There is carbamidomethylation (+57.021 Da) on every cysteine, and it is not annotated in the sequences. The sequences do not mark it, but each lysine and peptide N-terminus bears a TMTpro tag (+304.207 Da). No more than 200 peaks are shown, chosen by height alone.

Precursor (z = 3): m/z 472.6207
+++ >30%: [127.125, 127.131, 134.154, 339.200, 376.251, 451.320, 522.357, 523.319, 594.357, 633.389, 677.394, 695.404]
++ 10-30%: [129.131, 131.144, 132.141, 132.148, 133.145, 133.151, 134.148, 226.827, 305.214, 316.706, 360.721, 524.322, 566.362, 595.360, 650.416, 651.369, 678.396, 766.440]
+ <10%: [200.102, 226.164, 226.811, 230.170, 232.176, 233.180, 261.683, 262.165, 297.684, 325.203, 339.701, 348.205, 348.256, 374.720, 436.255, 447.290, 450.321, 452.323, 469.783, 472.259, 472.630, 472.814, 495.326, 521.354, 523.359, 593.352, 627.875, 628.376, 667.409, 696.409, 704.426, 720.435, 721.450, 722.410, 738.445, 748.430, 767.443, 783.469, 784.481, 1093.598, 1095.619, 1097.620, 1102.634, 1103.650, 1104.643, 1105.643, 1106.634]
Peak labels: 451.320 (y1), 226.164 (y1^2), 522.357 (y2), 261.683 (y2^2), 650.416 (y3), 721.450 (y4), 376.251 (b1), 523.319 (b2), 594.357 (b3), 695.404 (b4), 766.440 (b5), 633.389 (y3-NH3), 704.426 (y4-NH3), 677.394 (b4-H2O), 748.430 (b5-H2O), 348.256 (a1), 495.326 (a2), 566.362 (a3), 667.409 (a4), 738.445 (a5), 200.102 (internal AQ), 305.214 (whole tag), 127.125 (reporter ion), 127.131 (reporter ion), 129.131 (reporter ion), 131.144 (reporter ion), 132.141 (reporter ion), 132.148 (reporter ion), 133.145 (reporter ion), 133.151 (reporter ion), 134.148 (reporter ion), 134.154 (reporter ion), 452.323 (y1 iso1), 523.359 (y2 iso1), 524.322 (b2 iso1), 595.360 (b3 iso1), 678.396 (b4-H2O iso1), 696.409 (b4 iso1), 767.443 (b5 iso1)
Best match: AFATAQAK
Conf.: 99%
Chemical formula: C52[13C]14H108N12[15N]4O17
Calculated monoisotopic mass: 1414.8429 Da
Precursor mass error: -1.9 ppm
Intensity explained: 83%
Backbone bonds with an ion: 7 of 7
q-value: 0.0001
Neutral mass: 1414.840 Da
Residues whose order the peaks leave open: none

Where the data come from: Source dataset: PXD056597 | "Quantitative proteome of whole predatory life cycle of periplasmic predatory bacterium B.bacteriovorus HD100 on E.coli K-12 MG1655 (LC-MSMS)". The sample originates from Bdellovibrio bacteriovorus HD100. The sample: strain: HD100 and K-12 MG1655; material: cell pellet; genotype: wild type; medium: Ca/HEPES buffer. Digest: trypsin. Instrument | Orbitrap Fusion Lumos.